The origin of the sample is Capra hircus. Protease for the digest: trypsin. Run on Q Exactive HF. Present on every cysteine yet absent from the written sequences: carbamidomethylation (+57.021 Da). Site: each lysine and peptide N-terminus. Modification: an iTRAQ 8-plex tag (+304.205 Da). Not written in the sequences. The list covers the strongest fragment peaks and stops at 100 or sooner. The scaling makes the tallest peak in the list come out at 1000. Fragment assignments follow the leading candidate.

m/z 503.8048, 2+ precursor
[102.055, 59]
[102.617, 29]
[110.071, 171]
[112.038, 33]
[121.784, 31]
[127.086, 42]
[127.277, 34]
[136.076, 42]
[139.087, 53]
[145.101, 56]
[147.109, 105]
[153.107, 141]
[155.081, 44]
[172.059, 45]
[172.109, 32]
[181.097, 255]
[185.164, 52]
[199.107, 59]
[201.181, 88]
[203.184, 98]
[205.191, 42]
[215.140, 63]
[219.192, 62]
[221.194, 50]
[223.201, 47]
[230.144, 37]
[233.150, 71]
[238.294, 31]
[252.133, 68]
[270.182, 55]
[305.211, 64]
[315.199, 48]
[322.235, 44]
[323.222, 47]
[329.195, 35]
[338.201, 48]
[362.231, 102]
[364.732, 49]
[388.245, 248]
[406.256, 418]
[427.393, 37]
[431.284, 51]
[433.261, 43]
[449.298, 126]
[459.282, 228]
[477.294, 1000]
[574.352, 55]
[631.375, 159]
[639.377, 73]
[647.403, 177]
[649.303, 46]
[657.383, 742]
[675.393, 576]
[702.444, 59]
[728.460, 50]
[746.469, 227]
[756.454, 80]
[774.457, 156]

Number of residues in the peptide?
Peptide length = 7 residues.

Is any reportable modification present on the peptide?
No, none.

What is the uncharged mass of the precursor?
The value is 1005.595 Da, the product of (m/z − 1.00728) and 2.

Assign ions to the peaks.
233.15 [y2 +IT], 433.26 [y4 +TV], 406.26 [b1 +T], 477.29 [b2 +A], 574.35 [b3 +P], 675.39 [b4 +T], 774.46 [b5 +V], 102.06 [y1-H2O], 215.14 [y2-H2O], 459.28 [b2-H2O], 657.38 [b4-H2O], 756.45 [b5-H2O], 449.30 [a2], 746.47 [a5], 181.10 [internal PT-H2O], 199.11 [internal PT], 305.21 [tag ion]

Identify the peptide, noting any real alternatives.
TAPTVIT
Confidence: probable
Also possible: none found

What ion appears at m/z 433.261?
The peak at m/z 433.261 belongs to y4, i.e. the last 4 residues (TVIT), charge 1+.

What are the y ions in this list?
y2 and y4.